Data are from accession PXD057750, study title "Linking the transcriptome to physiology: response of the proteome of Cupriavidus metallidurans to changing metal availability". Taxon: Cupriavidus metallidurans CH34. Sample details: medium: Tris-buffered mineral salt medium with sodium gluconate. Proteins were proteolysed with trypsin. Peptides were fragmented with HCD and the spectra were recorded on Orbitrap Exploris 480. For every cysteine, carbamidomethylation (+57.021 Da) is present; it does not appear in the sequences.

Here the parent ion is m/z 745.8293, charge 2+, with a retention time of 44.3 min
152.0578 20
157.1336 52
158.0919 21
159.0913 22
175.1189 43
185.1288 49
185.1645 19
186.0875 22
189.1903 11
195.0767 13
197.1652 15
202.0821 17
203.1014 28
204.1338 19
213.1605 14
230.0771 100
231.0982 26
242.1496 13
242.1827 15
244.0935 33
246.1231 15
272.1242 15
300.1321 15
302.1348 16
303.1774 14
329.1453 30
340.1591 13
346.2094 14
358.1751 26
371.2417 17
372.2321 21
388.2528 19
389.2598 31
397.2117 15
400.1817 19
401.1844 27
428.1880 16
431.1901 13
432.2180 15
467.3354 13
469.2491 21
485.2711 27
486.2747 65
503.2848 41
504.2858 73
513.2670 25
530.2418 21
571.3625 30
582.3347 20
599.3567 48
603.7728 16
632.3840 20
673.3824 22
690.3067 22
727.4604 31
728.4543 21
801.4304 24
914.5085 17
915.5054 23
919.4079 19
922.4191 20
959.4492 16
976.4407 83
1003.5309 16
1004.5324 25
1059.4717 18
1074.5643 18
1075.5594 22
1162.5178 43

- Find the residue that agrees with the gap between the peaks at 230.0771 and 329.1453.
  A residue mass of 99.0684, that of valine (V), matches the observed gap of 99.0682.

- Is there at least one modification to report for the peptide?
  Nope.

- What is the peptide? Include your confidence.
  * DNVWGTQAEDAER [firm]

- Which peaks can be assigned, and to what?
  175.1189,y1
690.3067,y6
919.4079,y8
976.4407,y9
1162.5178,y10
230.0771,b2
329.1453,b3
158.0919,y1-NH3
358.1751,y3-NH3
202.0821,a2
159.0913,imm. W